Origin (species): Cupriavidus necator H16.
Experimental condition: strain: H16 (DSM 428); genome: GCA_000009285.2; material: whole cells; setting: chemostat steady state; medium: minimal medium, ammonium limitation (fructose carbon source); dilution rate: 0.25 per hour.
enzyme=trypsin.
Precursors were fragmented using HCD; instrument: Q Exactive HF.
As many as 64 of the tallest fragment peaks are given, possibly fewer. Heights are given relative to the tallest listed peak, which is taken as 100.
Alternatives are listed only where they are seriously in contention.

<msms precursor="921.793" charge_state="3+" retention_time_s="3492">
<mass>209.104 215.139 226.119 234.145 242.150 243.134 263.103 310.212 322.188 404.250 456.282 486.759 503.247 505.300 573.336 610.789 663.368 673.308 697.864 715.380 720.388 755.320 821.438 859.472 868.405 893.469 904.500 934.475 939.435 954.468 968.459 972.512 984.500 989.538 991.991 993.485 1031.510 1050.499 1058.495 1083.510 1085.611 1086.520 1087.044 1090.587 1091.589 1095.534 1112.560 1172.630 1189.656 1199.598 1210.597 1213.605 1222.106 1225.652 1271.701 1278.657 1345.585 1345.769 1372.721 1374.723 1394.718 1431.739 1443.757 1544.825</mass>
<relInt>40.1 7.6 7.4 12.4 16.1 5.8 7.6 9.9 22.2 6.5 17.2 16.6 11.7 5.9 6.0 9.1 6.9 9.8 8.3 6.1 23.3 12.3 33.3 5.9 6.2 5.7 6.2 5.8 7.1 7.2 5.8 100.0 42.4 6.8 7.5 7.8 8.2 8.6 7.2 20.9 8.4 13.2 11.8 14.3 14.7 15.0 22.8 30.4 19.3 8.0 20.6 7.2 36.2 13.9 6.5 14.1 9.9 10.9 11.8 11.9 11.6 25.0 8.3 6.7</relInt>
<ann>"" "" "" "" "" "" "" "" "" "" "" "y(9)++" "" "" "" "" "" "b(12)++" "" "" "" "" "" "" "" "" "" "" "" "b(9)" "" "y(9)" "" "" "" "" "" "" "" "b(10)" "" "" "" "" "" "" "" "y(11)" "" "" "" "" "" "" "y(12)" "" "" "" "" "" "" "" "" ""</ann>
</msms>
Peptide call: GPVHYADTLEFDFVSLPQETSLAAR
Chance of being right: 0.90
Formula: C125H187N31O40
Share of listed intensity explained: 21%
Backbone bonds with an ion: 6 of 24
Source protein: LysR family transcriptional regulator (H16_A2387, Q0K939)
Protein positions: 184-208
Neutral mass: 2762.357 Da
Order not fixed by the main ion series: G1-L9, F11-D12, S15-L16, P17-R25